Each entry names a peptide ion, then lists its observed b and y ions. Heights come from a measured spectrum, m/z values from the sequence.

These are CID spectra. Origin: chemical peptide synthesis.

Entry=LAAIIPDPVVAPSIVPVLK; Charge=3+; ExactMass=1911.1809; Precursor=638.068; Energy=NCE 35
| m/z | I | Ion |
| ---: | ---: | ---: |
| 180.136 | 0.01 | y3^2 |
| 185.128 | 0.04 | b2 |
| 256.166 | 0.07 | b3 |
| 260.197 | 0.06 | y2 |
| 278.197 | 0.01 | y5^2 |
| 359.265 | 0.03 | y3 |
| 369.250 | 0.23 | b4 |
| 378.255 | 0.05 | y7^2 |
| 426.781 | 1.00 | y8^2 |
| 456.318 | 0.17 | y4 |
| 462.300 | 0.32 | y9^2 |
| 482.334 | 0.39 | b5 |
| 511.834 | 0.09 | y10^2 |
| 555.386 | 0.25 | y5 |
| 561.368 | 0.14 | y11^2 |
| 579.386 | 0.24 | b6 |
| 609.895 | 0.93 | y12^2 |
| 667.408 | 0.16 | y13^2 |
| 668.471 | 0.18 | y6 |
| 694.413 | 0.20 | b7 |
| 715.935 | 0.25 | y14^2 |
| 755.503 | 0.15 | y7 |
| 772.477 | 0.32 | y15^2 |
| 791.466 | 0.08 | b8 |
| 829.019 | 0.13 | y16^2 |
| 852.555 | 0.76 | y8 |
| 864.537 | 0.12 | y17^2 |
| 890.535 | 0.22 | b9 |
| 923.592 | 0.16 | y9 |
| 989.603 | 0.22 | b10 |
| 1022.661 | 0.03 | y10 |
| 1060.640 | 0.28 | b11 |
| 1121.729 | 0.01 | y11 |
| 1157.693 | 0.01 | b12 |
| 1218.782 | 0.01 | y12 |
| 1357.809 | 0.01 | b14 |
END

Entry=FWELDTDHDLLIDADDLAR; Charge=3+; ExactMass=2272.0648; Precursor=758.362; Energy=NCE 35
| m/z | I | Ion |
| ---: | ---: | ---: |
| 246.156 | 0.02 | y2 |
| 295.151 | 0.01 | y5^2 |
| 334.155 | 0.12 | b2 |
| 359.240 | 0.04 | y3 |
| 388.183 | 0.01 | y7^2 |
| 444.725 | 0.17 | y8^2 |
| 463.198 | 0.06 | b3 |
| 474.267 | 0.10 | y4 |
| 501.267 | 0.03 | y9^2 |
| 557.809 | 0.01 | y10^2 |
| 576.282 | 0.04 | b4 |
| 580.238 | 0.03 | b9^2 |
| 589.294 | 0.26 | y5 |
| 615.322 | 0.02 | y11^2 |
| 636.780 | 0.19 | b10^2 |
| 660.331 | 0.39 | y6 |
| 683.852 | 0.08 | y12^2 |
| 691.309 | 0.04 | b5 |
| 693.322 | 0.66 | b11^2 |
| 741.365 | 0.16 | y13^2 |
| 749.864 | 0.32 | b12^2 |
| 775.358 | 1.00 | y7 |
| 791.889 | 0.01 | y14^2 |
| 792.356 | 0.05 | b6 |
| 807.378 | 0.28 | b13^2 |
| 842.896 | 0.05 | b14^2 |
| 849.402 | 0.12 | y15^2 |
| 888.442 | 0.48 | y8 |
| 900.410 | 0.07 | b15^2 |
| 905.945 | 0.22 | y16^2 |
| 907.383 | 0.10 | b7 |
| 957.923 | 0.03 | b16^2 |
| 970.466 | 0.49 | y17^2 |
| 1001.526 | 0.12 | y9 |
| 1014.465 | 0.08 | b17^2 |
| 1044.442 | 0.02 | b8 |
| 1049.984 | 0.04 | b18^2 |
| 1114.610 | 0.01 | y10 |
| 1159.469 | 0.04 | b9 |
| 1229.637 | 0.01 | y11 |
| 1272.553 | 0.14 | b10 |
| 1366.696 | 0.01 | y12 |
| 1385.637 | 0.23 | b11 |
| 1498.721 | 0.02 | b12 |
END

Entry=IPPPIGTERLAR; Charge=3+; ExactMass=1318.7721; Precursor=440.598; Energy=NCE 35
| m/z | I | Ion |
| ---: | ---: | ---: |
| 175.119 | 0.01 | y1 |
| 180.124 | 0.01 | y3^2 |
| 211.144 | 0.07 | b2 |
| 246.156 | 0.01 | y2 |
| 258.174 | 0.01 | y4^2 |
| 308.197 | 0.01 | b3 |
| 359.240 | 0.01 | y3 |
| 373.219 | 0.01 | y6^2 |
| 405.250 | 0.01 | b4 |
| 458.272 | 0.01 | y8^2 |
| 481.277 | 0.01 | b9^2 |
| 506.799 | 0.02 | y9^2 |
| 515.341 | 0.01 | y4 |
| 518.334 | 0.01 | b5 |
| 537.819 | 0.01 | b10^2 |
| 555.325 | 1.00 | y10^2 |
| 573.338 | 0.01 | b11^2 |
| 575.355 | 0.01 | b6 |
| 603.851 | 0.08 | y11^2 |
| 802.453 | 0.01 | y7 |
| 805.445 | 0.01 | b8 |
| 1012.590 | 0.01 | y9 |
END

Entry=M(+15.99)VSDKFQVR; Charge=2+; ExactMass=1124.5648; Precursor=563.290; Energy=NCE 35
| m/z | I | Ion |
| ---: | ---: | ---: |
| 175.119 | 0.11 | y1 |
| 247.111 | 0.23 | b2 |
| 274.187 | 0.09 | y2 |
| 275.161 | 0.01 | y4^2 |
| 289.136 | 0.01 | b5^2 |
| 334.143 | 0.10 | b3 |
| 339.208 | 0.08 | y5^2 |
| 362.670 | 0.01 | b6^2 |
| 396.722 | 0.02 | y6^2 |
| 402.246 | 0.26 | y3 |
| 426.700 | 0.01 | b7^2 |
| 440.238 | 0.53 | y7^2 |
| 449.170 | 0.28 | b4 |
| 476.234 | 0.02 | b8^2 |
| 489.772 | 0.13 | y8^2 |
| 549.314 | 0.75 | y4 |
| 577.265 | 0.04 | b5 |
| 677.409 | 0.78 | y5 |
| 724.333 | 0.05 | b6 |
| 792.436 | 0.27 | y6 |
| 852.392 | 0.03 | b7 |
| 879.468 | 1.00 | y7 |
| 951.460 | 0.10 | b8 |
| 978.537 | 0.04 | y8 |
END

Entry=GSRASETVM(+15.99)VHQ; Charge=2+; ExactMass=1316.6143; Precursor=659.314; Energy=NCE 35
| m/z | I | Ion |
| ---: | ---: | ---: |
| 284.135 | 0.18 | y2 |
| 301.162 | 0.02 | b3 |
| 345.164 | 0.01 | b7^2 |
| 372.199 | 0.02 | b4 |
| 383.204 | 0.04 | y3 |
| 430.203 | 0.01 | y7^2 |
| 459.231 | 0.07 | b5 |
| 468.216 | 0.06 | b9^2 |
| 509.237 | 0.01 | y9^2 |
| 517.750 | 0.04 | b10^2 |
| 530.239 | 0.11 | y4 |
| 586.280 | 1.00 | b11^2 |
| 587.288 | 0.05 | y10^2 |
| 588.274 | 0.13 | b6 |
| 629.308 | 0.04 | y5 |
| 689.321 | 0.04 | b7 |
| 730.355 | 0.09 | y6 |
| 788.390 | 0.19 | b8 |
| 859.398 | 0.02 | y7 |
| 935.425 | 0.19 | b9 |
| 946.430 | 0.03 | y8 |
| 1017.467 | 0.04 | y9 |
| 1034.494 | 0.59 | b10 |
| 1171.552 | 0.10 | b11 |
| 1173.568 | 0.01 | y10 |
END

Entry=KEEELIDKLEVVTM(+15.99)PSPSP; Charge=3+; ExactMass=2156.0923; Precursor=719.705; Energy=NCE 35
| m/z | I | Ion |
| ---: | ---: | ---: |
| 203.103 | 0.01 | y2 |
| 258.145 | 0.01 | b2 |
| 300.155 | 0.08 | y3 |
| 371.703 | 0.01 | b6^2 |
| 387.187 | 0.01 | y4 |
| 429.216 | 0.01 | b7^2 |
| 484.240 | 0.09 | y5 |
| 493.264 | 0.01 | b8^2 |
| 516.230 | 0.01 | b4 |
| 549.806 | 0.01 | b9^2 |
| 614.327 | 0.06 | b10^2 |
| 629.314 | 0.02 | b5 |
| 631.276 | 0.04 | y6 |
| 650.844 | 0.01 | y12^2 |
| 663.861 | 0.08 | b11^2 |
| 713.395 | 0.01 | b12^2 |
| 732.323 | 0.04 | y7 |
| 742.398 | 0.05 | b6 |
| 763.919 | 0.10 | b13^2 |
| 764.900 | 0.02 | y14^2 |
| 821.442 | 0.01 | y15^2 |
| 831.392 | 0.03 | y8 |
| 837.437 | 0.35 | b14^2 |
| 857.425 | 0.02 | b7 |
| 885.963 | 0.01 | y16^2 |
| 929.479 | 1.00 | b16^2 |
| 930.460 | 0.15 | y9 |
| 950.485 | 0.01 | y17^2 |
| 978.006 | 0.05 | b17^2 |
| 985.520 | 0.01 | b8 |
| 1015.006 | 0.02 | y18^2 |
| 1021.522 | 0.92 | b18^2 |
| 1059.503 | 0.01 | y10 |
| 1098.604 | 0.01 | b9 |
| 1172.587 | 0.01 | y11 |
| 1227.647 | 0.01 | b10 |
| 1300.682 | 0.01 | y12 |
| 1326.715 | 0.01 | b11 |
| 1415.709 | 0.01 | y13 |
| 1425.784 | 0.01 | b12 |
| 1526.831 | 0.01 | b13 |
| 1673.867 | 0.01 | b14 |
| 1770.919 | 0.01 | y16 |
END

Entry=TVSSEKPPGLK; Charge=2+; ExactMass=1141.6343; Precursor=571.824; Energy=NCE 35
| m/z | I | Ion |
| ---: | ---: | ---: |
| 201.123 | 0.07 | b2 |
| 256.166 | 0.01 | y5^2 |
| 260.197 | 0.01 | y2 |
| 288.155 | 0.02 | b3 |
| 317.218 | 0.01 | y3 |
| 320.213 | 0.01 | y6^2 |
| 365.193 | 0.01 | b7^2 |
| 375.187 | 0.01 | b4 |
| 384.734 | 0.01 | y7^2 |
| 414.271 | 0.03 | y4 |
| 428.250 | 0.05 | y8^2 |
| 442.230 | 0.01 | b9^2 |
| 471.766 | 1.00 | y9^2 |
| 504.230 | 0.04 | b5 |
| 511.324 | 0.28 | y5 |
| 521.301 | 0.03 | y10^2 |
| 632.325 | 0.04 | b6 |
| 639.419 | 0.14 | y6 |
| 729.378 | 0.05 | b7 |
| 768.461 | 0.08 | y7 |
| 826.430 | 0.01 | b8 |
| 855.493 | 0.09 | y8 |
| 883.452 | 0.01 | b9 |
| 942.525 | 0.48 | y9 |
| 996.536 | 0.06 | b10 |
| 1041.594 | 0.01 | y10 |
END